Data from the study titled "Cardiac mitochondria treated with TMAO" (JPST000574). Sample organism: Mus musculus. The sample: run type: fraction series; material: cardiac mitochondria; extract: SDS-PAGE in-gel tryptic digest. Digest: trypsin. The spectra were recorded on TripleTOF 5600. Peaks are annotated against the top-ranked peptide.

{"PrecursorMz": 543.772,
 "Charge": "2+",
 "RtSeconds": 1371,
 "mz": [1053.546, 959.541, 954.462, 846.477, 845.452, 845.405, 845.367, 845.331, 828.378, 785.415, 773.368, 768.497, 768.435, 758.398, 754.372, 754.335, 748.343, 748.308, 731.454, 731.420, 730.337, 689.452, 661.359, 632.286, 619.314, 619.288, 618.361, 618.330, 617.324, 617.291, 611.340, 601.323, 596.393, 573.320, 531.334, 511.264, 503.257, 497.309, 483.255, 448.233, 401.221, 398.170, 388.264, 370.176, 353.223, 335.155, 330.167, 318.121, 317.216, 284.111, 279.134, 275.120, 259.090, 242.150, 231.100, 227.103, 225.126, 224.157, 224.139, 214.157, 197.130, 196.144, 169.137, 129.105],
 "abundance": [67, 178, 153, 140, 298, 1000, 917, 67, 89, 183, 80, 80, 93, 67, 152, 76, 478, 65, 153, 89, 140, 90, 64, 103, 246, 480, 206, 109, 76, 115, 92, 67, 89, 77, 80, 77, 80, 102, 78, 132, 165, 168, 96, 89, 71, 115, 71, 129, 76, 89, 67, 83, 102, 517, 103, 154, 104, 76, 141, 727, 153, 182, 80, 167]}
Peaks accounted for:
- y2, 335.155
- y3, 448.233
- y5, 619.288
- y6, 748.343
- y7, 845.405
- b2, 242.150
- y2-NH3, 318.121
- y6-H2O, 730.337
- y7-NH3, 828.378
- b2-H2O, 224.139
- b2-NH3, 225.126
- a2, 214.157
- internal PEGN, 398.170
Call: QLPEGNIC[+57.0215]R (prob. 0.99)
Modified residues: carbamidomethylation on C8; Formula: C44H75N15O15S; Calculated mass: 1085.5288 Da; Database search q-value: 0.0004; Organism: Mus musculus; Measured neutral mass: 1085.529 Da